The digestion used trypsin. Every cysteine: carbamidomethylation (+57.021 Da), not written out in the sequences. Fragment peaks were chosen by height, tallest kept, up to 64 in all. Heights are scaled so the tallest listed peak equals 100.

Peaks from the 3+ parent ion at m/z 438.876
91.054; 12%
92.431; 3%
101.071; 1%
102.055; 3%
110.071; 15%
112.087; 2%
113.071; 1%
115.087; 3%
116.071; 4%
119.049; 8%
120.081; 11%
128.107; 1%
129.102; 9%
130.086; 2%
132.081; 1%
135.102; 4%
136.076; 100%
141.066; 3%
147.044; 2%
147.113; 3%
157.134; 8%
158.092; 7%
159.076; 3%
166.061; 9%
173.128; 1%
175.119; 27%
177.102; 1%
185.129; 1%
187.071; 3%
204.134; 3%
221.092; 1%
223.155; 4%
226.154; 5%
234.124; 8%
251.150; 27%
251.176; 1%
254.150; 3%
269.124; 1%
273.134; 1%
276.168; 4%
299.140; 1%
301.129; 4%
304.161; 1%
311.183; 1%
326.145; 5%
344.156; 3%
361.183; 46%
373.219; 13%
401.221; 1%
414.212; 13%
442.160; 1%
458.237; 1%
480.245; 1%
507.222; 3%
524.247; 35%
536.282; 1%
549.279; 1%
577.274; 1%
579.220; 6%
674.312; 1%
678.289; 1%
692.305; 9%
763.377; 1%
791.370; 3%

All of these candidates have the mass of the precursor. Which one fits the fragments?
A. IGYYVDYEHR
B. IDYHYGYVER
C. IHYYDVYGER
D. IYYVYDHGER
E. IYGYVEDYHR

Candidate C, IHYYDVYGER. Matches among the b and y ions: 1 for A, 3 for B, 9 for C, 3 for D and 1 for E.

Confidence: very strong
Annotation: 102.055 -> imm E; 110.071 -> imm H; 112.087 -> imm R-NH3; 136.076 -> imm Y; 158.092 -> y1-NH3; 159.076 -> int GE-CO; 175.119 -> y1; 187.071 -> int GE; 221.092 -> int YG; 223.155 -> a2; 251.150 -> b2; 273.134 -> int HY-CO; 301.129 -> int HY; 304.161 -> y2; 344.156 -> y3-NH3; 361.183 -> y3; 414.212 -> b3; 442.160 -> int YYD; 507.222 -> y4-NH3; 524.247 -> y4; 549.279 -> a4; 577.274 -> b4; 579.220 -> int HYYD; 692.305 -> b5; 763.377 -> a6; 791.370 -> b6